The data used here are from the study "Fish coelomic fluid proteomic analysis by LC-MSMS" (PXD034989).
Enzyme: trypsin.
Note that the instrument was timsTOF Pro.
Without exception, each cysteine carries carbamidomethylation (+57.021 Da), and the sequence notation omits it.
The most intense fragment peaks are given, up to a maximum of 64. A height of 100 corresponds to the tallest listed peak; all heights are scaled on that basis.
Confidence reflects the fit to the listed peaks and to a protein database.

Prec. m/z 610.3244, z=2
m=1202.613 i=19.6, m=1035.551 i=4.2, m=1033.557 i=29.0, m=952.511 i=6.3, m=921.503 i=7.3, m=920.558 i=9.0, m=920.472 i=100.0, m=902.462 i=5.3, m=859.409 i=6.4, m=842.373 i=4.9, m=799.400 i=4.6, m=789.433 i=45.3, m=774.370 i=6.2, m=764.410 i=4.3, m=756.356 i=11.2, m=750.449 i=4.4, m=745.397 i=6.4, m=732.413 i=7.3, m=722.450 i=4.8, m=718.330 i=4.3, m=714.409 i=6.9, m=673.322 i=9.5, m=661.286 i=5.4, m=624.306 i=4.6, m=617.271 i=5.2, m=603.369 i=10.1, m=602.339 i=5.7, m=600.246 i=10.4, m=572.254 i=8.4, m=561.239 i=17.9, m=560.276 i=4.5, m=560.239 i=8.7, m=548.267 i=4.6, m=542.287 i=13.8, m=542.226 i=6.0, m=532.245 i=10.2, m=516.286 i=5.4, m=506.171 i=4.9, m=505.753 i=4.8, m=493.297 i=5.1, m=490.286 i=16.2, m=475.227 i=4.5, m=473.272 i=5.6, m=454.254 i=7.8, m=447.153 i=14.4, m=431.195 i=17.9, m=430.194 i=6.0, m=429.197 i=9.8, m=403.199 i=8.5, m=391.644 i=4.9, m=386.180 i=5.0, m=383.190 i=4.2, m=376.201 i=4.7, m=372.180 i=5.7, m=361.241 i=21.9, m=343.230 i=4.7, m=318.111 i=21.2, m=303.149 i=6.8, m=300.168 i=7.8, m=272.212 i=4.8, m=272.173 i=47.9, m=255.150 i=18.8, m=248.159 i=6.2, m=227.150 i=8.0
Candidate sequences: {"WIMGEIELTK": 0.99}
Formula: C56H90N12O16S | Precursor mass error: +2.0 ppm | Observed mass: 1218.634 Da
Interpreted peaks: 920.472 (y8+) | 272.173 (a2+) | 789.433 (y7+) | 1033.557 (y9+) | 361.241 (y3+) | 318.111 (internal-MGE) | 431.195 (internal-IMGE) | 490.286 (y4+) | 603.369 (y5+) | 429.197 (internal-GEIE) | 300.168 (b2+) | 732.413 (y6+) | 714.409 (y6-H2O+) | 859.409 (b7+) | 248.159 (y2+) | 902.462 (y8-H2O+) | 617.271 (b5+) | 343.230 (y3-H2O+)